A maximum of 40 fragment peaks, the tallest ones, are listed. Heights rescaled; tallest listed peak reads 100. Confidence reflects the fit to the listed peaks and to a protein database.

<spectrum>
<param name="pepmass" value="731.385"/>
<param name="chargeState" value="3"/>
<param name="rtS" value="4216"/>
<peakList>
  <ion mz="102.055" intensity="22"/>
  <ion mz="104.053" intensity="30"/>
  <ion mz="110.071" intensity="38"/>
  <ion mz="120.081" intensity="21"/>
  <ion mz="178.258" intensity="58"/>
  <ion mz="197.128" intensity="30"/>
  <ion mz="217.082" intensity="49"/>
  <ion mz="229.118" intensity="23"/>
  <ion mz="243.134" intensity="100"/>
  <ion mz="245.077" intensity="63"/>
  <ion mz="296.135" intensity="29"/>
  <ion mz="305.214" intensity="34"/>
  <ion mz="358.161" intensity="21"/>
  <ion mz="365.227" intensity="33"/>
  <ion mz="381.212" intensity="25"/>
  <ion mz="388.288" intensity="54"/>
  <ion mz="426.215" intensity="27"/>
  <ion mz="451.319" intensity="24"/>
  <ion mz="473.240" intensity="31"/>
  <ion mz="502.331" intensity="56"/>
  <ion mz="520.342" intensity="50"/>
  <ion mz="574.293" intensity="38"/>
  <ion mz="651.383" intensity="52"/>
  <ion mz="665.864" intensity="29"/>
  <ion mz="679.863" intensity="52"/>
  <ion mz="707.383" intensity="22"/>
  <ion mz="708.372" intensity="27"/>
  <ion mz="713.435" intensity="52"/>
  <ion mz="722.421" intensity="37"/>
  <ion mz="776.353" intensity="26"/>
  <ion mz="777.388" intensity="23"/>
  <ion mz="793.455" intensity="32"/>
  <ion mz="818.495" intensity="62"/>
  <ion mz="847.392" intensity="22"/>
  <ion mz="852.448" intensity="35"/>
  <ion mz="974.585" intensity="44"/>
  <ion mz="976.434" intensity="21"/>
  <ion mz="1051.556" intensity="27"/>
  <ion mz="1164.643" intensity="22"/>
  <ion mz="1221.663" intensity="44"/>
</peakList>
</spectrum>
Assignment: (tmtpro)-LTLGEVGLEEASDTGSGPR (probable, 90%)
Formula: C86[13C]7H155N23[15N]2O35
Calculated monoisotopic mass: 2191.1293 Da
Matched intensity: 18%
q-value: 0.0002
Protein's organism: Mus musculus
Precursor neutral mass: 2191.133 Da
Order not shown by the fragments: L1-E5, V6-G7, L8-E9, S12-D13, T14-R19
Assigned peaks: 102.06: imm. E, 305.21: tag ion, 574.29: y6, 776.35: y8, 818.50: b5, 847.39: y9, 974.59: b7, 976.43: y10

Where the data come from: Taxonomy: Mus musculus. Experimental condition: material: heart. The digesting enzyme was trypsin. Measured on Orbitrap Fusion Lumos (HCD).